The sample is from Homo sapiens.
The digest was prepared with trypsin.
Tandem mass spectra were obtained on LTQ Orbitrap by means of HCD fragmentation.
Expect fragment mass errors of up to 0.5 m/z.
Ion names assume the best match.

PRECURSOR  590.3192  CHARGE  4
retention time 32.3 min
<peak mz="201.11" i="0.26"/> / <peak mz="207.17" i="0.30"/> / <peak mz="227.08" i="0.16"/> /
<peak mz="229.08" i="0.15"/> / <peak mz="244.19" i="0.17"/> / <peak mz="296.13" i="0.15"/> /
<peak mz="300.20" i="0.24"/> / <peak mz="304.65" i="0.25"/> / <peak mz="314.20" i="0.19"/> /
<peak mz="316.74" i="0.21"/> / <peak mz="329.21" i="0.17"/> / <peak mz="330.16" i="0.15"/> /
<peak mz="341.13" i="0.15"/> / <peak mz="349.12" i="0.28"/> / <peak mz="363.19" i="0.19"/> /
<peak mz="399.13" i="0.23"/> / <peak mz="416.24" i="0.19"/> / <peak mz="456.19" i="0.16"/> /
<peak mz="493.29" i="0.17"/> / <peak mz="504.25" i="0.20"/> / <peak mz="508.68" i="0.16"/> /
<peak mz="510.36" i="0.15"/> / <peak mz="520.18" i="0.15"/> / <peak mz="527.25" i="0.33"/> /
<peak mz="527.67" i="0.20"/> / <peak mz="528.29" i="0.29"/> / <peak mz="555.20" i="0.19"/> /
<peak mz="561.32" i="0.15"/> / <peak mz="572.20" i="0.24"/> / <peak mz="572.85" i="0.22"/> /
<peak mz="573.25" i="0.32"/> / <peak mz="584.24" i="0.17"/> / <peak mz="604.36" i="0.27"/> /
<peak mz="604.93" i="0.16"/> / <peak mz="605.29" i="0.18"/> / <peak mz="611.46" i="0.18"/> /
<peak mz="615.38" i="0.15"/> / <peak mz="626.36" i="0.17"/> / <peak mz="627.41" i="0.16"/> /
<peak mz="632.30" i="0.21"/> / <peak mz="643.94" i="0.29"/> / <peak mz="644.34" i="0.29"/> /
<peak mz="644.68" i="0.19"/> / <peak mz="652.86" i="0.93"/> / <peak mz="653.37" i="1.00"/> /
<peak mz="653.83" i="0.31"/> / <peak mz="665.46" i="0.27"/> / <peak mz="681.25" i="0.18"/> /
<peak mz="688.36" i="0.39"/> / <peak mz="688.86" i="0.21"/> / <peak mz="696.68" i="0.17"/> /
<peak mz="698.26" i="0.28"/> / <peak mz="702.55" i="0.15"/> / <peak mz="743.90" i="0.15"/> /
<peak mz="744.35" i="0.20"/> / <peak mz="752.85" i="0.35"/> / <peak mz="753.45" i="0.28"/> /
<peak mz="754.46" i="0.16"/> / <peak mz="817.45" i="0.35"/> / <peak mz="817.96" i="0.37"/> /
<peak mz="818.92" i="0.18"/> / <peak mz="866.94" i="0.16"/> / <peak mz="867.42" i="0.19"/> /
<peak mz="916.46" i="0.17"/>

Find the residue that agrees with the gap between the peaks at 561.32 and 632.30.
The gap amounts to 70.98; the matching residue is alanine (A) at residue mass 71.04.

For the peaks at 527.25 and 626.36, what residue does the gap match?
Taking the difference yields 99.11, in agreement with valine (V), residue mass 99.07.

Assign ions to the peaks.
561.32 y4 | 632.30 y5 | 604.36 y10^2+ | 652.86 y11^2+ | 688.36 y12^2+ | 752.85 y13^2+ | 817.45 y14^2+ | 866.94 y15^2+ | 916.46 y16^2+ | 399.13 b3 | 527.25 b4 | 626.36 b5 | 363.19 b6^2+

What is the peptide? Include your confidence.
RNQKVVEEAPSIFLDAETRR (99%)